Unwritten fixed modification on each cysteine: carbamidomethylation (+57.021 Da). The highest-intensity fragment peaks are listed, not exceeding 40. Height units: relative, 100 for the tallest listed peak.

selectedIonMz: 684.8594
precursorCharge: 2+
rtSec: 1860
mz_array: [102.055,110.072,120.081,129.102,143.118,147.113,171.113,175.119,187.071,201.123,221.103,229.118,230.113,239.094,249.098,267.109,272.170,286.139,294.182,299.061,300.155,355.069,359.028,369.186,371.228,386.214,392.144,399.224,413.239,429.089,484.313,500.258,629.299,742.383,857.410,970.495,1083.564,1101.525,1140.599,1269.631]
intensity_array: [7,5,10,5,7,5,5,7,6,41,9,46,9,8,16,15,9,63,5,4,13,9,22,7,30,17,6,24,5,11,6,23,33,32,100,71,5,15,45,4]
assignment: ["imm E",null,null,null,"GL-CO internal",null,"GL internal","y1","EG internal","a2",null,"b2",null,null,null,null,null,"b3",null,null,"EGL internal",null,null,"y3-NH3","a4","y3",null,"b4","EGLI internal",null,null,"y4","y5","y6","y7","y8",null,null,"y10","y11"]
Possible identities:
  VEGLIDIENPNR	almost certain, 99%
PTMs: none; Theoretical neutral mass: 1367.7045 Da; Backbone bonds with an ion: 10 of 11; Species: Homo sapiens; Measured neutral mass: 1367.704 Da; Residues the ladder does not order: P10-N11

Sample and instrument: Organism(s): Homo sapiens. The sample: run type: fraction series; strain: Hep3B; material: cells; health: hepatocellular carcinoma; method: Q Exactive, data-dependent LC-MS/MS; fraction: fraction 1. The technique used to fragment the peptides was HCD.